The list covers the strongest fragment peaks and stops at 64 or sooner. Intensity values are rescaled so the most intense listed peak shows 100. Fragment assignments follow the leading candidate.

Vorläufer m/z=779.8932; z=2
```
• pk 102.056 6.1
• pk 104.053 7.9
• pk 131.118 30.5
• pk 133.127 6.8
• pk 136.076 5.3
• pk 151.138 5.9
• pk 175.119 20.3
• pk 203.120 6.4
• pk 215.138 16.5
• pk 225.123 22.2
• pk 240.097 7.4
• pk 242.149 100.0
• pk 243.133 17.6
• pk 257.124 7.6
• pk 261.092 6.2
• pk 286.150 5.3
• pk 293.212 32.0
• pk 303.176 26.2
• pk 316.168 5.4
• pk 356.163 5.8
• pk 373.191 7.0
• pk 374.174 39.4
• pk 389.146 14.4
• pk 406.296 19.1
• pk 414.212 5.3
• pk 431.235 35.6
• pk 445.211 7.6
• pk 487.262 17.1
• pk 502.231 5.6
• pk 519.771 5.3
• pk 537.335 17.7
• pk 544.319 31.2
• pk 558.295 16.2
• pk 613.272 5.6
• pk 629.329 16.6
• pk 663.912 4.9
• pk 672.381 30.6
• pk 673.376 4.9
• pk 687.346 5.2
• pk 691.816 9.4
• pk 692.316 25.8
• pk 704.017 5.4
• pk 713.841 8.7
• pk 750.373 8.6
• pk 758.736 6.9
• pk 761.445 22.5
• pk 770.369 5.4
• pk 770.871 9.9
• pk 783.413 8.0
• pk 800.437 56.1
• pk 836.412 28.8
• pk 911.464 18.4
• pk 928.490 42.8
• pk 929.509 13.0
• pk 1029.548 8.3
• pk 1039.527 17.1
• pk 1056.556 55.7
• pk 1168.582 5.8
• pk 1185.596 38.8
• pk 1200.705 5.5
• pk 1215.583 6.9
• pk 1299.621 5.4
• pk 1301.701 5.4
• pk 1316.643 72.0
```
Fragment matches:
* 175.12 = y1+ +R
* 303.18 = y2+ +Q
* 431.24 = y3+ +Q
* 544.32 = y4+ +L
* 672.38 = y5+ +Q
* 800.44 = y6+ +Q
* 928.49 = y7+ +Q
* 1056.56 = y8+ +Q
* 1185.60 = y9+ +E
* 1316.64 = y10+ +M
* 242.15 = b2+ +LQ
* 373.19 = b3+ +M
* 502.23 = b4+ +E
* 286.15 = y2-NH3+
* 414.21 = y3-NH3+
* 783.41 = y6-NH3+
* 911.46 = y7-NH3+
* 1039.53 = y8-NH3+
* 1168.58 = y9-NH3+
* 1299.62 = y10-NH3+
* 713.84 = y11-H2O++
* 225.12 = b2-NH3+
* 356.16 = b3-NH3+
* 613.27 = b5-NH3+
* 770.87 = precursor-NH3++
* 257.12 = int. QQ
* 261.09 = int. ME
* 389.15 = int. QME
* 102.06 = immonium E
* 104.05 = immonium M
Peptide: LQMEQQQQLQQR with an M+1 precursor (confidence 0.90)
Bonds covered: 10 of 11; Source protein: Mitochondrial import receptor subunit TOM22 homolog (TOMM22, Q9NS69); Residues: 106-117; Taxon: Homo sapiens; Order not shown by the fragments: L1-Q2

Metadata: The analysed material came from Homo sapiens. SILAC-labelled cell lysates mixed 1:1:1, LysC/trypsin digestion, TiO2 phosphopeptide enrichment (three rounds); nanoLC C18 50 cm, 250 min gradient, Q Exactive DDA Top10 (phospho) or Top12 (proteome); MaxQuant. The sample: strain: HCT116; material: cells; medium: SILAC RPMI 1640 with dialysed fetal bovine serum; method: triple SILAC, Q Exactive DDA Top12 proteome. enzyme=trypsin. The data were collected using HCD fragmentation.